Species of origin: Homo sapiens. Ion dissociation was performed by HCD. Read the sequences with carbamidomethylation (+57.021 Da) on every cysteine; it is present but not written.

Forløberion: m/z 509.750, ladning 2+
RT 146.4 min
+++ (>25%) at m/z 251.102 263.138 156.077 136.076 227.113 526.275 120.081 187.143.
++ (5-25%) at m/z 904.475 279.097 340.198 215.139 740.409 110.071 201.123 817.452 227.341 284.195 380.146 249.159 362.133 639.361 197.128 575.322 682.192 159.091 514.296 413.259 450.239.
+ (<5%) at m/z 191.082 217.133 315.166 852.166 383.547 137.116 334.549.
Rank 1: DYTIWLAH, 90%
Elemental formula: C49H67N11O13
Monoisotopic mass: 1017.4920 Da
Explained intensity: 67%
Backbone bonds with an ion: 6 of 7
Protein: Sortilin (SORT1, Q99523)
Location: 616-623
Organism: Homo sapiens
Labelled peaks: imm H (110.071), imm Y (136.076), y1 (156.077), imm W (159.091), internal TI-CO (187.143), internal TI-H2O (197.128), internal TI (215.139), y2 (227.113), a2 (251.102), b2 (279.097), y3 (340.198), b3-H2O (362.133), b3 (380.146), y4 (526.275), y5 (639.361), y6 (740.409)